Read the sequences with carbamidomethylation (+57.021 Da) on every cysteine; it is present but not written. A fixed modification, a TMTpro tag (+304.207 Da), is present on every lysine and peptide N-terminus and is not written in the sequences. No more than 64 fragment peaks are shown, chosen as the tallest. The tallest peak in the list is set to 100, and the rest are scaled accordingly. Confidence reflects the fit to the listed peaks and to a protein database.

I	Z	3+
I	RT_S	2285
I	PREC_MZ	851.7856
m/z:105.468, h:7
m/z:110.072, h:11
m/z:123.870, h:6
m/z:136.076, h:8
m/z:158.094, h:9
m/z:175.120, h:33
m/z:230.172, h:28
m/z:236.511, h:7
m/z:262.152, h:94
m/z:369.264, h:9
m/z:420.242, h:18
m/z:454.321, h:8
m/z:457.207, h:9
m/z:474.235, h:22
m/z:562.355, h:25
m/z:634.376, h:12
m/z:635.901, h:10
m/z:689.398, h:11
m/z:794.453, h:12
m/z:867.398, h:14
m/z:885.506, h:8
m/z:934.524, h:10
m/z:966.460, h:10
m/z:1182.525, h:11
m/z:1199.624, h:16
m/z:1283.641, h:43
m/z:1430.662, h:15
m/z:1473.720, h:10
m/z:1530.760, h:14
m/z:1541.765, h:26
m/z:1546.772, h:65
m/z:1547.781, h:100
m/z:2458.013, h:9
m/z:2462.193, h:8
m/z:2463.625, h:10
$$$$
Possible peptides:
#1 KAVTDFTSEVTYEPDSR (confidence 99%)
Molecular formula: C100[13C]14H179N23[15N]4O38 | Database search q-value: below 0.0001 | Protein's organism: Mus musculus | Order not shown by the fragments: A2-V3, T4-D5, F6-T7, S8-E9, T11-E13, P14-D15
Fragment assignments:
ion	m/z
Imm-Y	136.08
y1-NH3	158.09
y1	175.12
y2	262.15
b1²⁺	369.26
b3²⁺	454.32
y4-NH3	457.21
y4	474.24
b5²⁺	562.36
b9²⁺	794.45
y7	867.40
b11-H2O²⁺	885.51
y8	966.46
y10	1182.53
y12	1430.66

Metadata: The sample under study is from Mus musculus. Sample details: material: medial prefrontal cortex. Enzyme used for proteolysis: trypsin. The mass spectrometer was Orbitrap Fusion Lumos.